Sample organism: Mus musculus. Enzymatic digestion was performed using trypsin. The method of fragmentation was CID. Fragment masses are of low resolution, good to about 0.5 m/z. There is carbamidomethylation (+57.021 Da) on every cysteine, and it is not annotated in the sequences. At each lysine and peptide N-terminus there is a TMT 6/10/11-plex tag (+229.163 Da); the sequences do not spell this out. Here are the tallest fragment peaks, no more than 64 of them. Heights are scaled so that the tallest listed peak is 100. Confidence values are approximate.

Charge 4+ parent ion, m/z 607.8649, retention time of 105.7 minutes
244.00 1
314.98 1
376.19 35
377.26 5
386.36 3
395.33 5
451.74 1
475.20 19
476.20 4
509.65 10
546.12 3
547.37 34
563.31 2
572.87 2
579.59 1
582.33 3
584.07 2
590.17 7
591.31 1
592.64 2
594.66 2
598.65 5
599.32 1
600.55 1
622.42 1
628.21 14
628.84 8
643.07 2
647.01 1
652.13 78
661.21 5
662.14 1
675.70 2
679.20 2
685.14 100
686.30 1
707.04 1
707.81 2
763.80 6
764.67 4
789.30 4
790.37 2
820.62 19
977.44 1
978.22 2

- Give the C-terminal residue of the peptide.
  K, lysine.

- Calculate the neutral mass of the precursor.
  Subtract 1.00728 from the m/z and multiply the result by 4: 2427.430 Da.

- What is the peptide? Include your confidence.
  KQEVDVQQLIQDAVK
Estimated confidence: very strong, 99%

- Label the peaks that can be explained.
  y1 (376.19); b10++ (820.62); y2 (475.20); b9++ (763.80); y4 (661.21); y1 iso1 (377.26); y5++ (395.33); y2 iso1 (476.20); y5 (789.30); y3 (546.12); y5 iso1 (790.37); y4 iso1 (662.14)

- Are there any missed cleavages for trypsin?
  Missed cleavage count: 1; located after K1.

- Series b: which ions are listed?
  b9 and b10.

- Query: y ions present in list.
  y1, y2, y3, y4 and y5.